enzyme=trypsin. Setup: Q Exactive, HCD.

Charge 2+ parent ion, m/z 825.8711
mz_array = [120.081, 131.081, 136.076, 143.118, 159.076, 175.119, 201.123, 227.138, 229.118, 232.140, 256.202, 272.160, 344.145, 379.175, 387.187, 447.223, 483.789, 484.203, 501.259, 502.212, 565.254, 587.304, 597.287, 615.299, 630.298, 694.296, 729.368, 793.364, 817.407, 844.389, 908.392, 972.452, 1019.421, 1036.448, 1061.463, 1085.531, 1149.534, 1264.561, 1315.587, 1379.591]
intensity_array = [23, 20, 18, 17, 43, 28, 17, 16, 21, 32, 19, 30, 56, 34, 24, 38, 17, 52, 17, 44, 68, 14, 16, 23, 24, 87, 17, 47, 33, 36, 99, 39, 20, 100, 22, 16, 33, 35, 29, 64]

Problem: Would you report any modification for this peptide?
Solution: Yes, the peptide is modified: oxidation on M12.

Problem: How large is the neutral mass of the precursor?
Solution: 1649.728 Da = 2 × (m/z − 1.00728).

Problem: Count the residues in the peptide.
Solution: 14 residues in total.

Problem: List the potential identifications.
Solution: {"SAIDDLQDVEWM[+15.9949]GR": "confident, 99%"}

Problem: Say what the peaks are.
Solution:
a2	131.08
b2	159.08
y1	175.12
internal ID-CO	201.12
internal ID	229.12
y2	232.14
b3	272.16
internal IDD	344.15
y3	379.18
b4	387.19
b5-H2O	484.20
y4-CH4SO	501.26
b5	502.21
y4	565.25
a6	587.30
b6-H2O	597.29
b6	615.30
y5-CH4SO	630.30
y5	694.30
y6-CH4SO	729.37
y6	793.36
y7-CH4SO	844.39
y7	908.39
y8-CH4SO	972.45
y8-NH3	1019.42
y8	1036.45
y9-CH4SO	1085.53
y9	1149.53
y10	1264.56
y11-CH4SO	1315.59
y11	1379.59

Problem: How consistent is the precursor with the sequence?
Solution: Computed m/z 825.8750, giving -4.8 ppm error.

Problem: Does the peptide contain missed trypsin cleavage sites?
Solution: None were missed.